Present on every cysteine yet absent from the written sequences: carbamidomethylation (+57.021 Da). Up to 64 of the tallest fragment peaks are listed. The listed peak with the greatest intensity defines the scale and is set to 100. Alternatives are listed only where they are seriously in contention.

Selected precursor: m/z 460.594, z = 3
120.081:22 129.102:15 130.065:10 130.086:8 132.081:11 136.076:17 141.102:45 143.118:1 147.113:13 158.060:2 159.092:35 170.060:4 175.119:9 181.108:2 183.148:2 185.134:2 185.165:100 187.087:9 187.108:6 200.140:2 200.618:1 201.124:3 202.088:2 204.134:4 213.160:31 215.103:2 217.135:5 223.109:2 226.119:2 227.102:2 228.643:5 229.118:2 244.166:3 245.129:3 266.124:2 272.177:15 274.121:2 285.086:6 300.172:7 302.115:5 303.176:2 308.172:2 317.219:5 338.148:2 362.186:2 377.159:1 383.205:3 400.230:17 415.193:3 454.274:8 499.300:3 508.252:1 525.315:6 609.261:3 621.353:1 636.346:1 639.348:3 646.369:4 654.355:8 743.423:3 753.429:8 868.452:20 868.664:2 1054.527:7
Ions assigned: {"y(1)": 147.11, "y(3)": 317.22, "y(4)": 454.27, "y(5)": 525.32, "y(6)": 654.36, "y(7)": 753.43, "y(8)": 868.45, "y(9)": 1054.53, "b(2)": 213.16, "y(1)-H2O": 129.10, "y(1)-NH3": 130.09, "y(6)-H2O": 636.35, "a(2)": 185.17, "int. DV-CO": 187.11, "int. VE-CO": 201.12, "int. DV": 215.10, "int. VE": 229.12, "int. AHG": 266.12, "int. LW-CO": 272.18, "int. WD-CO": 274.12, "int. LW": 300.17, "int. WD": 302.12, "int. HGL": 308.17, "int. EAH": 338.15, "immonium W": 159.09}
Peptide call: LVLWDVEAHGLK
Certainty: 99%
Alternatives: none in contention
Monoisotopic mass: 1378.7609 Da | Backbone bonds with an ion: 9 of 11 | Residues the ladder does not order: L1-V2, G10-L11

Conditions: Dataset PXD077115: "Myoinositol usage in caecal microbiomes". Sample source (organism): Gallus gallus. The digesting enzyme was trypsin. Instrument used: Q Exactive HF. Fragmentation used: HCD.